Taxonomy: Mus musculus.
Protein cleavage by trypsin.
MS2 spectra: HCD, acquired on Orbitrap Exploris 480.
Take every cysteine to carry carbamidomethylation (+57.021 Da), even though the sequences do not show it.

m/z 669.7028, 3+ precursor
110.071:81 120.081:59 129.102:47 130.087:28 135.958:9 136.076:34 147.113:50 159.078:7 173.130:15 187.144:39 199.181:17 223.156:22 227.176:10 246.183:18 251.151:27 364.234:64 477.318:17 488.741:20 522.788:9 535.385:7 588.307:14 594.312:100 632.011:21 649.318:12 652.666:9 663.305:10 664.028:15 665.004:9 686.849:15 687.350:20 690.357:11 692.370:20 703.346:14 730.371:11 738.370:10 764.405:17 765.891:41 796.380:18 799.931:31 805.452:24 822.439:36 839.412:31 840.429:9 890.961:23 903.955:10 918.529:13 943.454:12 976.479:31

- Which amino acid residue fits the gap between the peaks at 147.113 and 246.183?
  The two peaks differ by 99.070; this matches valine (V), residue mass 99.068.

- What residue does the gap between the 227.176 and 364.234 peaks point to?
  For a gap of 137.058, the match is histidine (H), with residue mass 137.059.

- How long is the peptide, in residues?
  It contains 17 residues.

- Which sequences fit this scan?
  LLHIAQELLHTEEAYVK
P(correct): 99%

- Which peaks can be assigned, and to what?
  - imm(H), 110.071
- y1-H2O, 129.102
- y1-NH3, 130.087
- imm(Y), 136.076
- y1, 147.113
- a2, 199.181
- int(LH-CO), 223.156
- b2, 227.176
- y2, 246.183
- int(LH), 251.151
- b3, 364.234
- b4, 477.318
- y8++, 488.741
- y15+++, 594.312
- y16+++, 632.011
- p-NH3+++, 664.028
- y12++, 730.371
- y6, 738.370
- b13++, 764.405
- y13++, 765.891
- b14++, 799.931
- b7, 805.452
- y14++, 822.439
- y7, 839.412
- y15++, 890.961
- b8, 918.529
- y8, 976.479